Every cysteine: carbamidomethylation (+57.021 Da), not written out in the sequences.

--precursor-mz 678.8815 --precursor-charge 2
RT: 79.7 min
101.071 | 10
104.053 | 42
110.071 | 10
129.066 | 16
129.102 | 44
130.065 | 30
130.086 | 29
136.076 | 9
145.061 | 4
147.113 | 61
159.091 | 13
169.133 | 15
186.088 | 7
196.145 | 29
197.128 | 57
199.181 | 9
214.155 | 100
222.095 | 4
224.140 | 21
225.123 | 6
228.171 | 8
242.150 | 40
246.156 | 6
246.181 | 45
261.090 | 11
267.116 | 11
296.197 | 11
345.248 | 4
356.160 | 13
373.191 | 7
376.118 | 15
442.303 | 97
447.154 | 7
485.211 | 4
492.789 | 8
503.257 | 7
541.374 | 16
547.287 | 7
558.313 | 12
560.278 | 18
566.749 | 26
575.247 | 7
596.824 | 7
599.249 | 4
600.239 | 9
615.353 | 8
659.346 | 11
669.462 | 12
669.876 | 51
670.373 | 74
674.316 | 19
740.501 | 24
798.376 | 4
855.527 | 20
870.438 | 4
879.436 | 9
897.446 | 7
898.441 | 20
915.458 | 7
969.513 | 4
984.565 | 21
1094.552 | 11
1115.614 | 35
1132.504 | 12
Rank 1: QIMEDAKVPVVK - firm, 99%
Monoisotopic mass: 1355.7483 Da
Share of listed intensity explained: 78%
Cleavages seen: 10 of 11
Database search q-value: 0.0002
Identified fragments: {"a1+": 101.071, "imm M": 104.053, "y1-H2O+": 129.102, "y1-NH3+": 130.086, "y1+": 147.113, "internal VP-CO": 169.133, "internal VP": 197.128, "a2+": 214.155, "b2-H2O+": 224.140, "b2-NH3+": 225.123, "y2-H2O+": 228.171, "b2+": 242.150, "y2+": 246.181, "internal ME": 261.090, "internal VPV": 296.197, "y3+": 345.248, "b3-NH3+": 356.160, "b3+": 373.191, "internal MED": 376.118, "y4+": 442.303, "internal MEDA": 447.154, "b4-NH3+": 485.211, "y9++": 492.789, "y5+": 541.374, "b10-H2O++": 547.287, "y10++": 558.313, "b11-H2O++": 596.824, "b5-H2O+": 599.249, "b5-NH3+": 600.239, "y6+": 669.462, "parent-H2O++": 669.876, "parent-NH3++": 670.373, "y7+": 740.501, "b7-H2O+": 798.376, "y8+": 855.527, "b8-H2O+": 897.446, "b8-NH3+": 898.441, "b8+": 915.458, "y9+": 984.565, "b10-NH3+": 1094.552, "y10+": 1115.614}

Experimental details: The sample comes from Caenorhabditis elegans. The study asks how C. elegans encodes a learned salt concentration, and seeks neuronal targets of the kinase PKC-1. Neuron-specific proteins were biotinylated by pan-neuronal TurboID and enriched with streptavidin. Total and phosphopeptide profiles were then compared between pkc-1 loss-of-function mutants and worms expressing gain-of-function pkc-1 pan-neuronally, in triplicate. Recorded for this sample: material: whole animals, neuronal proteins labelled by TurboID; genotype: pkc-1(nj3) loss of function; pan-neuronal TurboID; time: young adult; extract: streptavidin-enriched proteins, total peptides. The digest was prepared with trypsin. Data were collected with HCD fragmentation on Q Exactive HF.